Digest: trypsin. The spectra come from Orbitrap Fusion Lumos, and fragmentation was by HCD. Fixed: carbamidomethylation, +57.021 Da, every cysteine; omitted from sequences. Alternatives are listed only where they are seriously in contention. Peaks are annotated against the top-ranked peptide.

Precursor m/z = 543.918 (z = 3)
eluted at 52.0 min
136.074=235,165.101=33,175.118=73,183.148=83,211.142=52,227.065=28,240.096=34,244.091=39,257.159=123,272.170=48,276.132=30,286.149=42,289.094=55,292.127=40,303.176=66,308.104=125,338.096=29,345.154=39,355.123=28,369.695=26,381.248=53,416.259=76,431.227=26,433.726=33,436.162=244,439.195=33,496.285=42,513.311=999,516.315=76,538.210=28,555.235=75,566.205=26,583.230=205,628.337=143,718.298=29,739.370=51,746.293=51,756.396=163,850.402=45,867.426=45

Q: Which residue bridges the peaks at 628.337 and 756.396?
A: With a residue mass of 128.059, glutamine (Q) matches the gap of 128.059.

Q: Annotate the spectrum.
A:
ion	m/z
y1+	175.118
y2+	303.176
y3+	416.259
y4+	513.311
y4++	257.159
y5+	628.337
y6+	756.396
b2+	308.104
b3+	436.162
b4+	583.230
b5+	746.293
y2-NH3+	286.149
y4-NH3+	496.285
y6-NH3+	739.370
y6-H2O++	369.695
y7-NH3+	867.426
y7-H2O++	433.726
b4-NH3+	566.205
a4+	555.235
a5+	718.298
internal-PL-CO	183.148
internal-PL	211.142
internal-QD	244.091
internal-QF	276.132
internal-CQ	289.094
internal-YQ	292.127
internal-QFY	439.195
Y immonium	136.074

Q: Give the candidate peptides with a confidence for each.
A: FCQFYQQDPLQR [99%]

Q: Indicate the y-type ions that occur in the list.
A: y1, y2, y3, y4, y5 and y6.

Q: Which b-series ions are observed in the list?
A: b2, b3, b4 and b5.